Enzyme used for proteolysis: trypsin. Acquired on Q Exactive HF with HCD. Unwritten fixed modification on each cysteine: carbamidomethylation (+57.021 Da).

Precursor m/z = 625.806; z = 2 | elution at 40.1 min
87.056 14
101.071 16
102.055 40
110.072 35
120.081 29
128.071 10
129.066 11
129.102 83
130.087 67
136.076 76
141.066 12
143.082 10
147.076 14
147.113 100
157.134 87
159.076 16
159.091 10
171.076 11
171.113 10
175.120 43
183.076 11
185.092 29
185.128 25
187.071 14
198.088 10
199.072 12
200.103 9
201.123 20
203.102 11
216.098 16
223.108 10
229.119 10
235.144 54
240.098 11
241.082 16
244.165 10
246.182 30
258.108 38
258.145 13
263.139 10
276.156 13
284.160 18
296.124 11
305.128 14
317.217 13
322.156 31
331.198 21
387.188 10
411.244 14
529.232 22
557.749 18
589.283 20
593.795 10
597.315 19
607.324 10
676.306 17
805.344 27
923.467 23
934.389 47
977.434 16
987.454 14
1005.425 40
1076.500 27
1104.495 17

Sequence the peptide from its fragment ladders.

Precursor m/z = 625.806, charge = 2+, neutral mass = 1249.597 Da.

From the C-terminus, the y series, with water plus one proton (19.018) as its origin:
y1 147.113: +128.095 = K
y2 246.182: +99.069 = V
y3 317.217: +71.035 = A
Between the last y ion and the whole peptide (MH+): 933.39 = a stretch of undetermined residues

b series, read from the N-terminus, beginning at a proton (1.007):
b ion 529.232: +528.225 = a stretch of undetermined residues
b ion 676.306: +147.074 = F
b ion 805.344: +129.038 = E
b ion 934.389: +129.045 = E
b ion 1005.425: +71.036 = A
b ion 1104.495: +99.070 = V
How far from the last b ion to MH+ minus water? 128.10 = K

The steps fix [528.225]FEEAVK, where a mass stands for residues that they leave open.

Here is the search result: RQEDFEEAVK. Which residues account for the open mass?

The gap of 528.225 is RQED, calculated 528.229.
Its calculated mass is 1249.594 Da, and the precursor gives 1249.597.

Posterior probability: 99%
Assigned peaks: 101.071 = Q immonium; 102.055 = E immonium; 120.081 = F immonium; 129.102 = y1-H2O+; 130.087 = y1-NH3+; 147.113 = y1+; 246.182 = y2+; 317.217 = y3+; 529.232 = b4+; 676.306 = b5+; 805.344 = b6+; 934.389 = b7+; 977.434 = a8+; 1005.425 = b8+; 1076.500 = y9-H2O+; 1104.495 = b9+